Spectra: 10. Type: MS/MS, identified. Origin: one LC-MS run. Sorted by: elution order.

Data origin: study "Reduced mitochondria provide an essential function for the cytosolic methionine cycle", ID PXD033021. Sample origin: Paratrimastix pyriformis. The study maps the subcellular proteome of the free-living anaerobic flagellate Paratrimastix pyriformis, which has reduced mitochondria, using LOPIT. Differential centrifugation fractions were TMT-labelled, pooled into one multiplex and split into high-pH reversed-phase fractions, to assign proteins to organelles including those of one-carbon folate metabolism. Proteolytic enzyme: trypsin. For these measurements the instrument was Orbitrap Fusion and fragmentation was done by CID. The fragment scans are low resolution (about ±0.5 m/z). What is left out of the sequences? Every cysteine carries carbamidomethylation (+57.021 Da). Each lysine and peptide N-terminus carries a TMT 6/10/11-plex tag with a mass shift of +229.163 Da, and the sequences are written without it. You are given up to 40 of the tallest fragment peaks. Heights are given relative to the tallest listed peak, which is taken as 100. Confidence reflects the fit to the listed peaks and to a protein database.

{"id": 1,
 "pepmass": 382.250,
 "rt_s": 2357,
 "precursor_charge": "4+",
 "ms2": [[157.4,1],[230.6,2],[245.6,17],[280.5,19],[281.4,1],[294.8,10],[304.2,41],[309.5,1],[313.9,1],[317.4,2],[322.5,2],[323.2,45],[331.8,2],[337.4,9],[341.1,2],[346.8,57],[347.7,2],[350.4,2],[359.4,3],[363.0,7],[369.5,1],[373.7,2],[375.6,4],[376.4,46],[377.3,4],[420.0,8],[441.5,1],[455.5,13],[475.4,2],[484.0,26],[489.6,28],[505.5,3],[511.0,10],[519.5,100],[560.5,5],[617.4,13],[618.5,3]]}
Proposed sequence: KHNAGALK, probability 0.99
Elemental formula: C60[13C]12H123N16[15N]3O16; Matched intensity: 84%; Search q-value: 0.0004
Annotated peaks: [(245.6, "y2++"), (304.2, "b4+++"), (323.2, "b5+++"), (346.8, "b6+++"), (359.4, "y1-NH3"), (363.0, "b2++"), (376.4, "y1"), (377.3, "y1 isotope"), (420.0, "b3++"), (455.5, "b4++"), (484.0, "b5++"), (489.6, "y2"), (519.5, "b6++"), (560.5, "y3"), (617.4, "y4"), (618.5, "y4 isotope")]

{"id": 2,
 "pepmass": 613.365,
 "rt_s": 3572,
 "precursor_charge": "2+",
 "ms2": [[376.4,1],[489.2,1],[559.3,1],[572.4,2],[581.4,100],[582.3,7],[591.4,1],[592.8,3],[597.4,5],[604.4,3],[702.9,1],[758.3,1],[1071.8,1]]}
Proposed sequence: ATSTM[Oxidation]LK, probability 0.90
Elemental formula: C47[13C]8H98N10[15N]2O16S; Matched intensity: 4%; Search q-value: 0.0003
Annotated peaks: [(572.4, "b4-H2O"), (604.4, "precursor-H2O++")]

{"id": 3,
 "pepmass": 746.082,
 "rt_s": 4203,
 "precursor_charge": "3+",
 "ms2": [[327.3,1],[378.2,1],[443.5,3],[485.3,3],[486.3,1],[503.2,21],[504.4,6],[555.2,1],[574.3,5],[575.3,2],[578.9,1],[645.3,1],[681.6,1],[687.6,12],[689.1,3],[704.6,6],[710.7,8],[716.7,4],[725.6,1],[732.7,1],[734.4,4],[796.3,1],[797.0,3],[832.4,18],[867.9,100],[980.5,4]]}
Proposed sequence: KGVAAPPPAESQAAPQTSA, probability 0.90
Elemental formula: C92[13C]8H164N24[15N]2O31; Matched intensity: 76%; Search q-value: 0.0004
Annotated peaks: [(443.5, "b5++"), (485.3, "y5-H2O"), (503.2, "y5"), (504.4, "y5 isotope"), (574.3, "y6"), (575.3, "y6 isotope"), (689.1, "b10++"), (832.4, "b13++"), (867.9, "b14++"), (980.5, "b16++")]

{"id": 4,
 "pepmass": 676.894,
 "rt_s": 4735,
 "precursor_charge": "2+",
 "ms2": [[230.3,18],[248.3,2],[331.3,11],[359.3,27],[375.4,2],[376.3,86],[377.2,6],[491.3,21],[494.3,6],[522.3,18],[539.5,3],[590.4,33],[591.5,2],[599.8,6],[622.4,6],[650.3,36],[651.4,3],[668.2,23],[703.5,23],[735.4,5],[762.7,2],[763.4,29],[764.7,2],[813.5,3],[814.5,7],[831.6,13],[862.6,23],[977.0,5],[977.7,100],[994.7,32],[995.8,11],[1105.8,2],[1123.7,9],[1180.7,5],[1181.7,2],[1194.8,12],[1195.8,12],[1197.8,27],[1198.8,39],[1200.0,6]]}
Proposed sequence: EYQIVDK, probability 0.99
Elemental formula: C56[13C]8H103N11[15N]2O18; Matched intensity: 77%; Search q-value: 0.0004
Annotated peaks: [(331.3, "a1"), (359.3, "b1"), (376.3, "y1"), (377.2, "y1 isotope"), (491.3, "y2"), (494.3, "a2"), (522.3, "b2"), (590.4, "y3"), (591.5, "y3 isotope"), (622.4, "a3"), (650.3, "b3"), (651.4, "b3 isotope"), (668.2, "precursor-H2O++"), (703.5, "y4"), (735.4, "a4"), (763.4, "b4"), (813.5, "y5-H2O"), (814.5, "y5-NH3"), (831.6, "y5"), (862.6, "b5"), (977.7, "b6"), (994.7, "y6"), (995.8, "y6 isotope")]

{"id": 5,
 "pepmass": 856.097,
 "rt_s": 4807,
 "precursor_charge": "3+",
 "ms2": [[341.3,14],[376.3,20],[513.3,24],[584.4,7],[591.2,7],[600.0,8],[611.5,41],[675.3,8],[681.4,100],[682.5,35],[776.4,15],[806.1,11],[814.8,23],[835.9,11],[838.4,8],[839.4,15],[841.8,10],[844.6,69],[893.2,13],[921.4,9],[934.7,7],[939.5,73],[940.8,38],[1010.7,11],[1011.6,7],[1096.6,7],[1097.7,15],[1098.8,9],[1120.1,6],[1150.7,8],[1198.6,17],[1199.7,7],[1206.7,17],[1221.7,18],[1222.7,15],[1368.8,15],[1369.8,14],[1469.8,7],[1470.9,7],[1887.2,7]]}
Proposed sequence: VGCETYPNAFTSGNGTPAHK, probability 0.99
Elemental formula: C106[13C]8H174N28[15N]2O35S; Matched intensity: 75%; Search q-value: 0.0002
Annotated peaks: [(341.3, "y4++"), (376.3, "y1"), (513.3, "y2"), (584.4, "y3"), (600.0, "y10++"), (611.5, "b9++"), (675.3, "b4"), (681.4, "y4"), (682.5, "y4 isotope"), (776.4, "b5"), (814.8, "y14++"), (839.4, "y6"), (893.2, "b15++"), (921.4, "b6-H2O"), (934.7, "b16-H2O++"), (939.5, "b6"), (1010.7, "y8"), (1011.6, "y8 isotope"), (1097.7, "y9"), (1098.8, "y9 isotope"), (1150.7, "b8"), (1198.6, "y10"), (1199.7, "y10 isotope"), (1221.7, "b9"), (1222.7, "b9 isotope"), (1368.8, "b10"), (1369.8, "b10 isotope"), (1469.8, "b11"), (1470.9, "b11 isotope")]

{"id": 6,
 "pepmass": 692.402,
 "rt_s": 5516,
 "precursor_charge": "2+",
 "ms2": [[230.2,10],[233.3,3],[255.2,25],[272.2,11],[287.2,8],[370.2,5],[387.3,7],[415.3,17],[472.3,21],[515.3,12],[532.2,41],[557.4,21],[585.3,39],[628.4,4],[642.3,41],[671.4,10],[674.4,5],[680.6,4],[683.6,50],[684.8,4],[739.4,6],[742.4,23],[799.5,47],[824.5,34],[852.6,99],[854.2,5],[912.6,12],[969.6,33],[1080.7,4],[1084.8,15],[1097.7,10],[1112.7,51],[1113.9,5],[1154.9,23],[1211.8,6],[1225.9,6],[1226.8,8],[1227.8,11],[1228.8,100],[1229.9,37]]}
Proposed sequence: GQGLGPLPYPR, probability 0.99
Elemental formula: C61[13C]4H103N16[15N]O16; Matched intensity: 69%; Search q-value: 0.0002
Annotated peaks: [(255.2, "y2-NH3"), (272.2, "y2"), (287.2, "b1"), (387.3, "a2"), (415.3, "b2"), (472.3, "b3"), (515.3, "y4-NH3"), (532.2, "y4"), (557.4, "a4"), (585.3, "b4"), (628.4, "y5-NH3"), (642.3, "b5"), (683.6, "precursor-H2O++"), (739.4, "b6"), (742.4, "y6"), (799.5, "y7"), (852.6, "b7"), (912.6, "y8"), (969.6, "y9"), (1080.7, "y10-NH3"), (1084.8, "a9"), (1097.7, "y10"), (1112.7, "b9"), (1113.9, "b9 isotope")]

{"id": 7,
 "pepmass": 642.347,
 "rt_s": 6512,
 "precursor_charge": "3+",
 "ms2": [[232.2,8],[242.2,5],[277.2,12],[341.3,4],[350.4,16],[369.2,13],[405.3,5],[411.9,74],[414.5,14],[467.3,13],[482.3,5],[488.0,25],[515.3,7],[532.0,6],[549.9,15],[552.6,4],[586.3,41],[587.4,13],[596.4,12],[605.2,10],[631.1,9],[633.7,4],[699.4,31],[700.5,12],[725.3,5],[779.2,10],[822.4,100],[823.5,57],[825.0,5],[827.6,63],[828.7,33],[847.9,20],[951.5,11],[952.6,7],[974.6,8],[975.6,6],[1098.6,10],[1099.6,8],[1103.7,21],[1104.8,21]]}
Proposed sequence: WVALQFEPENIHGR, probability 0.99
Elemental formula: C86[13C]4H134N23[15N]O23; Matched intensity: 88%; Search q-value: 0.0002
Annotated peaks: [(232.2, "y2"), (350.4, "b4++"), (369.2, "y3"), (411.9, "y7++"), (414.5, "b5++"), (467.3, "y8-H2O++"), (482.3, "y4"), (488.0, "b6++"), (515.3, "b2"), (549.9, "y9++"), (552.6, "b7++"), (586.3, "b3"), (587.4, "b3 isotope"), (596.4, "y5"), (699.4, "b4"), (700.5, "b4 isotope"), (725.3, "y6"), (779.2, "b11++"), (822.4, "y7"), (823.5, "y7 isotope"), (827.6, "b5"), (828.7, "b5 isotope"), (847.9, "b12++"), (951.5, "y8"), (952.6, "y8 isotope"), (974.6, "b6"), (1098.6, "y9"), (1099.6, "y9 isotope"), (1103.7, "b7")]

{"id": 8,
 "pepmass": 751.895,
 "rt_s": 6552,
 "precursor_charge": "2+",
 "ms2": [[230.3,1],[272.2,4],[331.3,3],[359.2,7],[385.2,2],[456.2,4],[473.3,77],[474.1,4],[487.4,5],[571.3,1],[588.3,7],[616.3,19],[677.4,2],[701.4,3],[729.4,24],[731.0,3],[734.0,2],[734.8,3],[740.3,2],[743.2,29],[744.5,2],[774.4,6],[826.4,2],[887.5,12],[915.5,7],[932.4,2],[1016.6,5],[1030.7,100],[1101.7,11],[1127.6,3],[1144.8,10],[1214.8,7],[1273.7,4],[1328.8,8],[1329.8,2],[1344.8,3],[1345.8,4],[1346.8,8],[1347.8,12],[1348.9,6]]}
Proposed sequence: EQEIWDALNR, probability 0.99
Elemental formula: C63[13C]4H104N17[15N]O21; Matched intensity: 84%; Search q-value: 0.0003
Annotated peaks: [(272.2, "y2-NH3"), (331.3, "a1"), (359.2, "b1"), (456.2, "y4-NH3"), (473.3, "y4"), (474.1, "y4 isotope"), (487.4, "b2"), (616.3, "b3"), (701.4, "a4"), (729.4, "b4"), (743.2, "precursor-H2O++"), (774.4, "y6"), (887.5, "y7"), (915.5, "b5"), (1016.6, "y8"), (1030.7, "b6"), (1101.7, "b7"), (1127.6, "y9-NH3"), (1144.8, "y9"), (1214.8, "b8"), (1328.8, "b9"), (1329.8, "b9 isotope")]

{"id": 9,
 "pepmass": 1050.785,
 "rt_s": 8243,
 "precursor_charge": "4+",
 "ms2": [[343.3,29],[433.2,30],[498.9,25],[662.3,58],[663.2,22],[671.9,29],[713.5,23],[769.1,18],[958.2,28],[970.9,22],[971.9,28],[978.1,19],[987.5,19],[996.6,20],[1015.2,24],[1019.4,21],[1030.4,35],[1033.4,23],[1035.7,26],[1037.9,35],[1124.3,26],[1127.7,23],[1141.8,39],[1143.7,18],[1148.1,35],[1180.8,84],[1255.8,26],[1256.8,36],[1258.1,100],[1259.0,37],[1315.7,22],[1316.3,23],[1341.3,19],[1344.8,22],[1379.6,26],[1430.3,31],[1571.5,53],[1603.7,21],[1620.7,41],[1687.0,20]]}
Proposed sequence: LPVNNQTMQSTQDPMIFAGGDLAGSHSIVEAVNDGK, probability 0.90
Elemental formula: C174[13C]8H293N47[15N]2O60S2; Matched intensity: 48%; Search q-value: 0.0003
Annotated peaks: [(343.3, "b1"), (433.2, "y2"), (498.9, "b7++"), (662.3, "y4"), (663.2, "y4 isotope"), (671.9, "b10++"), (958.2, "b15++"), (978.1, "y18++"), (996.6, "b7"), (1127.7, "b8"), (1143.7, "y21++"), (1180.8, "b20++"), (1255.8, "b9"), (1258.1, "y23++"), (1379.6, "y25++ or y11-H2O"), (1620.7, "b29++"), (1687.0, "b13")]

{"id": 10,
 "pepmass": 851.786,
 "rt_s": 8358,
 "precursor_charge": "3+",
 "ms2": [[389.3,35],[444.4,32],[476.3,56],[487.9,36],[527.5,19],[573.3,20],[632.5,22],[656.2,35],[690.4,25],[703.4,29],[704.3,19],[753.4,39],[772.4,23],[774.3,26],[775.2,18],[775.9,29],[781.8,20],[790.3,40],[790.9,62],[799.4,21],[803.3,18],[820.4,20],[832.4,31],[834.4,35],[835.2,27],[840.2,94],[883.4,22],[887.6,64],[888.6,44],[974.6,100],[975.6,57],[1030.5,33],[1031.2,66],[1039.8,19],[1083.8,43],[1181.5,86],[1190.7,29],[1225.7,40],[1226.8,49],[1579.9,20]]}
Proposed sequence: TAMVAALSPASVNYEETLSTLR, probability 0.90
Elemental formula: C108[13C]4H186N27[15N]O37S; Matched intensity: 43%; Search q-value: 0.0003
Annotated peaks: [(389.3, "y3"), (476.3, "y4"), (632.5, "b4"), (656.2, "b12-H2O++"), (690.4, "y6"), (703.4, "b5"), (790.3, "y14++"), (803.3, "b14++"), (834.4, "y15++"), (887.6, "b7"), (888.6, "b7 isotope"), (974.6, "b8"), (975.6, "b8 isotope"), (1039.8, "b18++"), (1225.7, "y10"), (1579.9, "y14")]